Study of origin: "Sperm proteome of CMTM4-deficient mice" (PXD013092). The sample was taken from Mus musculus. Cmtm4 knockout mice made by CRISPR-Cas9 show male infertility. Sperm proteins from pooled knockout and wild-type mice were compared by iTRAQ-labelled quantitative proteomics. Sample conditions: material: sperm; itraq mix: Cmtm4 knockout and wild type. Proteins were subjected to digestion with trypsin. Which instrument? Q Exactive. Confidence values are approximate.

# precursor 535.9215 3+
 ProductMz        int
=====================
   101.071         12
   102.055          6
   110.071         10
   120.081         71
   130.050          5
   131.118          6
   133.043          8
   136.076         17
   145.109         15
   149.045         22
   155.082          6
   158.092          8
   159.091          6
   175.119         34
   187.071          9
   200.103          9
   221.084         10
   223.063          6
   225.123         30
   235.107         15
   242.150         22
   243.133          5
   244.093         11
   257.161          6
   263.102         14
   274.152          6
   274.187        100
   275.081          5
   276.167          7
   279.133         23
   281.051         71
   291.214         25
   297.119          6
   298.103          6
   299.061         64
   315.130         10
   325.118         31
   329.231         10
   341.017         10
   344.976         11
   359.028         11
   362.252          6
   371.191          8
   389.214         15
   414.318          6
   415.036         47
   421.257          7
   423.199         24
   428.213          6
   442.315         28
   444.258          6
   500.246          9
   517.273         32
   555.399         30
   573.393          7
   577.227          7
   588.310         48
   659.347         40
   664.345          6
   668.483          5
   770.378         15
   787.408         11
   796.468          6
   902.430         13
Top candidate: (ac)-SLQADFDQAAQDVR
Confidence: 99%
Modified residues: acetylation on the N-terminus
Chemical formula: C67H104N20O26
Theoretical neutral mass: 1604.7431 Da
Precursor mass error: -0.2 ppm
Share of listed intensity explained: 42%
Cleavages seen: 11 of 13
Protein: Acyl-CoA-binding domain-containing protein 7 (Acbd7, Q9D258)
Position in protein: 2-15
Taxon: Mus musculus
Residues the ladder does not order: A4-F6
Identified fragments:
ion	m/z
imm Q	101.071
a1+	102.055
imm F	120.081
b1+	130.050
y1-NH3+	158.092
y1+	175.119
b2-H2O+	225.123
b2+	243.133
y2-NH3+	257.161
y2+	274.187
int. QAD	315.130
b3+	371.191
y3+	389.214
int. LQAD	428.213
y4-NH3+	500.246
y4+	517.273
y5+	588.310
y6+	659.347
y7-NH3+	770.378
y7+	787.408
y8+	902.430